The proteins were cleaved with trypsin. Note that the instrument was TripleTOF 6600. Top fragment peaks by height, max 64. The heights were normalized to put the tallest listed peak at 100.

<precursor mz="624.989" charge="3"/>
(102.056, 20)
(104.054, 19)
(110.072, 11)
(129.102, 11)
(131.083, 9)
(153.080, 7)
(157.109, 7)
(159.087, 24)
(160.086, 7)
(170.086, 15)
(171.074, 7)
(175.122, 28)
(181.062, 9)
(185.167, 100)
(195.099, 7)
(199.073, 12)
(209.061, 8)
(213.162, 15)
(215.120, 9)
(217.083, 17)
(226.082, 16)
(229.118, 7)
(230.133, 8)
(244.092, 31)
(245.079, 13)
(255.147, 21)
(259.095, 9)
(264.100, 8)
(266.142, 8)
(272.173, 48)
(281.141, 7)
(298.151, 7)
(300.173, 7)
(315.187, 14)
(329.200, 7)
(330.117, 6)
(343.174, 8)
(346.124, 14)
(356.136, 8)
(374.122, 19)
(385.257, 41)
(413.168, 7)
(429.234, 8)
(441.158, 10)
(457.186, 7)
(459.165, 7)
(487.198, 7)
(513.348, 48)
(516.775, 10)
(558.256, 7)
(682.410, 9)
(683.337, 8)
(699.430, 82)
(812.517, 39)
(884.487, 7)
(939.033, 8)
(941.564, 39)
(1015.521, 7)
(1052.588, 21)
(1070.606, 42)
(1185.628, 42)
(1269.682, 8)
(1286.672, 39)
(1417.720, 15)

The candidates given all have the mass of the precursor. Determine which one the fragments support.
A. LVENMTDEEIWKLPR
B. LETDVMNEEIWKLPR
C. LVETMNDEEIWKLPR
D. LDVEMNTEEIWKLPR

A, that is, LVENMTDEEIWKLPR. Per candidate, the matched b and y ions number 12 for A, 8 for B, 10 for C and 9 for D.

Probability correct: 99%
Peaks accounted for: 185.167 -> a(2), 699.430 -> y(5), 272.173 -> y(2), 513.348 -> y(4), 1185.628 -> y(9), 1070.606 -> y(8), 385.257 -> y(3), 812.517 -> y(6), 1286.672 -> y(10), 941.564 -> y(7), 244.092 -> internal EN, 175.122 -> y(1), 1052.588 -> y(8)-H2O, 255.147 -> y(2)-NH3, 102.056 -> imm. E, 104.054 -> imm. M, 374.122 -> internal DEE, 217.083 -> internal TD, 226.082 -> internal EN-H2O, 213.162 -> b(2), 1417.720 -> y(11), 346.124 -> internal TDE, 245.079 -> internal DE, 199.073 -> internal TD-H2O, 682.410 -> y(5)-NH3, 259.095 -> internal EE, 300.173 -> internal IW, 229.118 -> internal VE, 157.109 -> y(1)-H2O, 558.256 -> internal EEIW